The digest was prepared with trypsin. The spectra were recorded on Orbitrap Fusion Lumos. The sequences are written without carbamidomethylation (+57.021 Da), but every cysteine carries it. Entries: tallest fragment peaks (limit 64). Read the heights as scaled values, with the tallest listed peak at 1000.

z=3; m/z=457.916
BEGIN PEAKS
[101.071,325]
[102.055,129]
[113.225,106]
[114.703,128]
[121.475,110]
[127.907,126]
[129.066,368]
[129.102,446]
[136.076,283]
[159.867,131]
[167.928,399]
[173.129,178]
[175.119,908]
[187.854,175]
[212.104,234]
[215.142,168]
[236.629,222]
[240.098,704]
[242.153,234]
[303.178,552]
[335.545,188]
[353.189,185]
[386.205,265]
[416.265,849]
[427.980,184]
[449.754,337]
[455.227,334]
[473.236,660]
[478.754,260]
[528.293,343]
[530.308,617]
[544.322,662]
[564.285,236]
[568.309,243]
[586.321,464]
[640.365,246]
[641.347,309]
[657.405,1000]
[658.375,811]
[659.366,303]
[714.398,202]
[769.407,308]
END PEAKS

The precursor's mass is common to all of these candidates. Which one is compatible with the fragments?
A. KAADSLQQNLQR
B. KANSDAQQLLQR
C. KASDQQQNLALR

KAADSLQQNLQR, labeled A. Match counts for b and y ions: 7 for A, 4 for B and 1 for C.

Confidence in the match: very strong, 99%
Peak labels:
mz,ion
175.119,y1
416.265,y3
473.236,b5
530.308,y4
303.178,y2
586.321,b6
455.227,b5-H2O
101.071,immonium Q
641.347,y5-NH3
769.407,y6-NH3
386.205,b4
568.309,b6-H2O
242.153,internal LQ